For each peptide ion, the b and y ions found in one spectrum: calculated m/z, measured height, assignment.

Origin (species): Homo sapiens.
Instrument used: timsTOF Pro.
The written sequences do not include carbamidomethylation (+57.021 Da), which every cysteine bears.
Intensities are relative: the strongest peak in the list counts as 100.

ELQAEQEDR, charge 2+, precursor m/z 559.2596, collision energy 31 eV
290.146: 20 [y2]
371.193: 12 [b3]
419.188: 16 [y3]
547.247: 49 [y4]
571.272: 4 [b5]
676.290: 48 [y5]
747.327: 100 [y6]
828.373: 5 [b7]
875.385: 49 [y7]
988.469: 1 [y8]

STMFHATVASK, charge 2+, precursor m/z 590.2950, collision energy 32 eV
234.145: 45 [y2]
320.127: 100 [b3]
404.250: 65 [y4]
505.298: 33 [y5]
576.335: 8 [y6]
604.255: 87 [b5]
675.292: 59 [b6]
713.394: 63 [y7]
776.340: 61 [b7]
860.462: 47 [y8]
946.445: 43 [b9]
991.503: 68 [y9]

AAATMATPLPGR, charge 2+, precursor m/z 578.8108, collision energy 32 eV
315.166: 20 [b4]
329.193: 48 [y3]
442.277: 45 [y4]
539.330: 66 [y5]
640.378: 37 [y6]
711.415: 100 [y7]
842.455: 70 [y8]
925.481: 23 [b10]
943.503: 30 [y9]
1014.540: 9 [y10]

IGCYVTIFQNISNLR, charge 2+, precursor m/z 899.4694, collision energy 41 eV
288.203: 100 [y2]
331.143: 19 [b3]
402.246: 50 [y3]
489.278: 56 [y4]
494.207: 30 [b4]
593.275: 39 [b5]
694.323: 36 [b6]
716.405: 70 [y6]
807.407: 34 [b7]
844.464: 36 [y7]
954.475: 36 [b8]
991.532: 50 [y8]
1104.616: 15 [y9]
1196.577: 34 [b10]
1205.664: 43 [y10]
1304.732: 17 [y11]

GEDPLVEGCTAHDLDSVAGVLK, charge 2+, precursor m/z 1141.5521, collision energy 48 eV
611.304: 80 [b6]
740.346: 100 [b7]
788.451: 60 [y8]
901.535: 23 [y9]
1153.621: 99 [y11]
1224.658: 74 [y12]

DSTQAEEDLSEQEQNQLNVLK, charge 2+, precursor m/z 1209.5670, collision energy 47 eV
586.392: 41 [y5]
714.451: 87 [y6]
761.295: 74 [b7]
876.322: 75 [b8]
989.406: 27 [b9]
1076.438: 85 [b10]
1085.595: 54 [y9]
1205.480: 45 [b11]
1213.654: 96 [y10]
1590.640: 100 [b14]

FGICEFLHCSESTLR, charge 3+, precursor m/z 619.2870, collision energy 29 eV
476.283: 67 [y4]
689.825: 58 [y11²⁺]
692.357: 14 [y6]
734.305: 67 [b12²⁺]
769.840: 100 [y12²⁺]
826.382: 62 [y13²⁺]
852.388: 47 [y7]
854.893: 60 [y14²⁺]
989.447: 59 [y8]

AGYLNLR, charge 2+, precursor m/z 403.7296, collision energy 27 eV
288.203: 16 [y2]
402.246: 37 [y3]
515.330: 100 [y4]
678.393: 45 [y5]
735.415: 70 [y6]

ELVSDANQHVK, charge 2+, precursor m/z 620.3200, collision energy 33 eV
243.134: 34 [b2]
246.181: 23 [y2]
383.240: 31 [y3]
511.299: 30 [y4]
625.342: 46 [y5]
696.379: 46 [y6]
729.341: 22 [b7]
811.406: 44 [y7]
898.438: 100 [y8]
994.459: 7 [b9]
997.506: 39 [y9]
1093.527: 18 [b10]

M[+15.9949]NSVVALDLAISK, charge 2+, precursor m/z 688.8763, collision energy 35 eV
262.086: 100 [b2]
347.229: 42 [y3]
349.118: 36 [b3]
418.266: 33 [y4]
448.186: 73 [b4]
531.350: 22 [y5]
547.254: 32 [b5]
646.377: 61 [y6]
731.376: 40 [b7]
759.461: 15 [y7]
830.498: 43 [y8]
929.567: 19 [y9]
1028.635: 45 [y10]
1030.524: 27 [b10]
1115.667: 66 [y11]
1229.710: 55 [y12]
1230.640: 26 [b12]